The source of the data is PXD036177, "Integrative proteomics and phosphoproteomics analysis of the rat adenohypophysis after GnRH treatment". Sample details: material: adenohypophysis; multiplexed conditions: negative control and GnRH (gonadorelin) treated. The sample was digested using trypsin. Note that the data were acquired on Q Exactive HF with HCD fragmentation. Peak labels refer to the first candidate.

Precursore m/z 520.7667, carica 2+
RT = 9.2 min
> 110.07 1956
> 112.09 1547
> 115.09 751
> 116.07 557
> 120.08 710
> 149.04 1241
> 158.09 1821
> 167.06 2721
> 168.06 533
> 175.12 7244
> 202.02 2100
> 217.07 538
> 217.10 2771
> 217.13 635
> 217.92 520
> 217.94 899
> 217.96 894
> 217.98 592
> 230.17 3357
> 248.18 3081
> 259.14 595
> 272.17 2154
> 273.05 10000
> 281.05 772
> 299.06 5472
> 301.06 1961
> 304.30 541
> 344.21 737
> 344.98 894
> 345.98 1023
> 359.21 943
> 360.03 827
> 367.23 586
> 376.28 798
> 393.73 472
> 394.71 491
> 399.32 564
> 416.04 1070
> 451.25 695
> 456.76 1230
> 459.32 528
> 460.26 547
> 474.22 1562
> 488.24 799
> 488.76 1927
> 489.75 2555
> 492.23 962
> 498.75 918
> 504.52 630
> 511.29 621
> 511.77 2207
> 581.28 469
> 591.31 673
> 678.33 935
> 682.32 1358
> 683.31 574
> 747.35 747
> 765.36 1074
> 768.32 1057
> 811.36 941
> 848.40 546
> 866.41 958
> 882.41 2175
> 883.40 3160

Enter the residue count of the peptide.
The peptide is 7 residues long.

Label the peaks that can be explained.
Imm-R-NH3 112.09
y1-NH3 158.09
y1 175.12
intact tag 230.17
y2-NH3 259.14
b1 359.21
b2 460.26
parent-H2O^2+ 511.77
y5 581.28
b3 591.31
b4 678.33
y6 682.32
b5-H2O 747.35
b5 765.36
b6-H2O 848.40
b6 866.41

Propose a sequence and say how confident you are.
(tmt)-ETMSSTR [99%]

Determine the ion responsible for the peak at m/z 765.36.
m/z 765.36 represents b5, namely the first 5 residues (ETMSS), charge 1+.

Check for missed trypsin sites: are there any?
Missed sites: 0.